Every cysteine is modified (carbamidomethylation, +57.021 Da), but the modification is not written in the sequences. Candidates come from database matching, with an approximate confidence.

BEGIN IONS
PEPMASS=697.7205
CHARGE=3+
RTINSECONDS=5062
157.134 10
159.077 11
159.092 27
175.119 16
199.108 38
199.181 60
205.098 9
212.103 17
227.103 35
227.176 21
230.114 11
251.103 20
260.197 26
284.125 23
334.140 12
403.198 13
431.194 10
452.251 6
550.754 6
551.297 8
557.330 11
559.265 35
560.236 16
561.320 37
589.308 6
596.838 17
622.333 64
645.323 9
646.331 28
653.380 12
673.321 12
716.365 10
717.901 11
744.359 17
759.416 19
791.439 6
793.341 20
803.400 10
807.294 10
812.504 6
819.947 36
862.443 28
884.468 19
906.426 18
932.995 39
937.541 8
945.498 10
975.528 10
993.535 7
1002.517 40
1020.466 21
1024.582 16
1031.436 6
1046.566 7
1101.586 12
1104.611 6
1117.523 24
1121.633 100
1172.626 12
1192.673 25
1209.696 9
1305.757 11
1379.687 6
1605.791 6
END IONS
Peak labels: 260.197 (y2 +IK), 557.330 (y5 +PAE), 812.504 (y7 +RV), 1024.582 (y9 +PD), 1121.633 (y10 +P), 561.320 (y10++), 1192.673 (y11 +A), 596.838 (y11++), 1305.757 (y12 +L), 653.380 (y12++), 717.901 (y13++ +E), 791.439 (y14++ +F), 819.947 (y15++ +G), 884.468 (y16++ +E), 932.995 (y17++ +P), 622.333 (y17+++), 227.176 (b2 +IL), 1104.611 (y10-NH3), 199.181 (a2), 284.125 (internal-PEG), 334.140 (internal-EGF), 431.194 (internal-PEGF), 560.236 (internal-PEGFE), 673.321 (internal-PEGFEL)
Top hit: ILPEGFELAPPDRVPAEIK
Estimated confidence: almost certain
PTMs: none
Formula: C97H155N23O28
Monoisotopic mass: 2090.1412 Da
Explained intensity: 49%
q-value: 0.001
Measured neutral mass: 2090.140 Da
Residues whose order the peaks leave open: P11-D12, R13-V14, P15-E17, I18-K19

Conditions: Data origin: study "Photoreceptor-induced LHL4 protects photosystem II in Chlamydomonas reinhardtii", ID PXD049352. The sample under study is from Chlamydomonas reinhardtii. Digest: trypsin. MS/MS acquired on Orbitrap Exploris 480.